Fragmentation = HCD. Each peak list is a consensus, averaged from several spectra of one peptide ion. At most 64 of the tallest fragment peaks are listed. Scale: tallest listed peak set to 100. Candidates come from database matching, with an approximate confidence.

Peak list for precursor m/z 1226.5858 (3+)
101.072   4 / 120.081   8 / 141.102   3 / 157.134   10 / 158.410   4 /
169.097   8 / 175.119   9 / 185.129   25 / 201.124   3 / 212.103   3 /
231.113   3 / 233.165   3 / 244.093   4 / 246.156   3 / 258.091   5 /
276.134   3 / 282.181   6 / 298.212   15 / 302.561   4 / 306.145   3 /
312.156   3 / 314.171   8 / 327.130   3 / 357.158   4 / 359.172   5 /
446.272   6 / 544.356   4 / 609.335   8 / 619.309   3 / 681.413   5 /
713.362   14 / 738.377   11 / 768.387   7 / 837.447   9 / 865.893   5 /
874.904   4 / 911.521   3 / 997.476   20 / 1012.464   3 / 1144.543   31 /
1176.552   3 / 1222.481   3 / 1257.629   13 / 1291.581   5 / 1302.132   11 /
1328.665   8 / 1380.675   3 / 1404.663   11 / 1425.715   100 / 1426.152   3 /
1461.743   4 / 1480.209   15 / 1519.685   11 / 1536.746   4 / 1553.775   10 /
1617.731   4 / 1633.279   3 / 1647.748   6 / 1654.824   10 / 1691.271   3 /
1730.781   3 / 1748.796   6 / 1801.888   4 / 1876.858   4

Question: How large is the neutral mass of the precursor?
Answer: Applying (m/z − 1.00728) × 3 yields 3676.736 Da.

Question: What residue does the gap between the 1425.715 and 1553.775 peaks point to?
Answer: With a residue mass of 128.059, glutamine (Q) matches the gap of 128.060.

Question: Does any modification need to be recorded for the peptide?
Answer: Yes, as follows: carbamidomethylation on C24.

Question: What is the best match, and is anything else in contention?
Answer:
- ALLFDDEDTRDIDQTQFTQPALFC[Carbamidomethyl]VEYSLAR (99%)

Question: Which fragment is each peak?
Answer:
- 101.07: imm Q
- 120.08: imm F
- 141.10: internal PA-28
- 157.13: a2
- 169.10: internal PA
- 175.12: y1
- 185.13: b2
- 201.12: internal SL
- 244.09: internal DQ
- 246.16: y2
- 276.13: internal QF
- 282.18: internal PAL
- 298.21: b3
- 446.27: y4
- 609.34: y5
- 713.36: y12^2
- 738.38: y6
- 768.39: y13-18^2
- 837.45: y7
- 865.89: b15-18^2
- 874.90: b15^2
- 997.48: y8
- 1012.46: b17^2
- 1144.54: y9
- 1176.55: b10
- 1257.63: y10
- 1291.58: b11
- 1328.67: y11
- 1404.66: b12
- 1425.72: y12
- 1519.69: b13
- 1536.75: y13-17
- 1553.78: y13
- 1647.75: b14
- 1654.82: y14
- 1730.78: b15-18
- 1748.80: b15
- 1801.89: y15
- 1876.86: b16

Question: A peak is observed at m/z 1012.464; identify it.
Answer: At m/z 1012.464: b17^2, corresponding to the first 17 residues (ALLFDDEDTRDIDQTQF), charge 2+.

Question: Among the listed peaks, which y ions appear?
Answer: y1, y2, y4, y5, y6, y7, y8, y9, y10, y11, y12, y13, y14 and y15.

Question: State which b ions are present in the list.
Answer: b2, b3, b10, b11, b12, b13, b14, b15, b16 and b17.